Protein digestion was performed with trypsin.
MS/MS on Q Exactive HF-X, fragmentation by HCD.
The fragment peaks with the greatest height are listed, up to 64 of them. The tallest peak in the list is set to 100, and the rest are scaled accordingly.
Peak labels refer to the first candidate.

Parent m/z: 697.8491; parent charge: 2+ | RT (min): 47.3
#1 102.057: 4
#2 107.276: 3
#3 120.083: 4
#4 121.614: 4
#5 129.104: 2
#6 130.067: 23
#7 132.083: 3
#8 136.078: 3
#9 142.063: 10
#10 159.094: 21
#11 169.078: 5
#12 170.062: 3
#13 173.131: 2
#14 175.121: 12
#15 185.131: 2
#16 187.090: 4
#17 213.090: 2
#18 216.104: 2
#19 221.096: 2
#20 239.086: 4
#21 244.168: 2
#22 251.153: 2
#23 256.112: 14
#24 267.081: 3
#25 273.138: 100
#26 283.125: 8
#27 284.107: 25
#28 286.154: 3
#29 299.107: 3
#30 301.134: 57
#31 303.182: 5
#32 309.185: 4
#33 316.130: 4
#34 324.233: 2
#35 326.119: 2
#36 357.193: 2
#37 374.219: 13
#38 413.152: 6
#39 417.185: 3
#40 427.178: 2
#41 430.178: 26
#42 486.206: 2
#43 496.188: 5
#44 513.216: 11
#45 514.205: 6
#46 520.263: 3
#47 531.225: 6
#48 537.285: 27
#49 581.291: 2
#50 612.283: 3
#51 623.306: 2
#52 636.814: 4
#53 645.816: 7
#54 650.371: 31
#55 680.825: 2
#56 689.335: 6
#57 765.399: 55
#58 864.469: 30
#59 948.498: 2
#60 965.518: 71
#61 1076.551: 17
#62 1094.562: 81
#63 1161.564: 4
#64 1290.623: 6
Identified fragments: 175.121 [y1 +R] | 303.182 [y2 +Q] | 374.219 [y3 +A] | 537.285 [y4 +Y] | 650.371 [y5 +I] | 765.399 [y6 +D] | 864.469 [y7 +V] | 965.518 [y8 +T] | 1094.562 [y9 +E] | 301.134 [b2 +NW] | 430.178 [b3 +E] | 531.225 [b4 +T] | 286.154 [y2-NH3] | 357.193 [y3-NH3] | 520.263 [y4-NH3] | 948.498 [y8-NH3] | 1076.551 [y9-H2O] | 283.125 [b2-H2O] | 284.107 [b2-NH3] | 413.152 [b3-NH3] | 513.216 [b4-H2O] | 514.205 [b4-NH3] | 612.283 [b5-H2O] | 273.138 [a2] | 689.335 [precursor-NH3(2+)] | 417.185 [int WET] | 102.057 [imm(E)] | 136.078 [imm(Y)] | 159.094 [imm(W)]
Rank 1: NWETVDIYAQR
Posterior probability: 0.99
Mods: none
Molecular formula: C62H91N17O20
Theoretical neutral mass: 1393.6626 Da
Share of listed intensity explained: 81%
Bond coverage: 9 of 10
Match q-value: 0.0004
Protein match: Isoleucine--tRNA ligase (ileS, A0AAW8R899)
Location: 30-40
Neutral mass: 1393.684 Da
Stretches of unproven order: N1-W2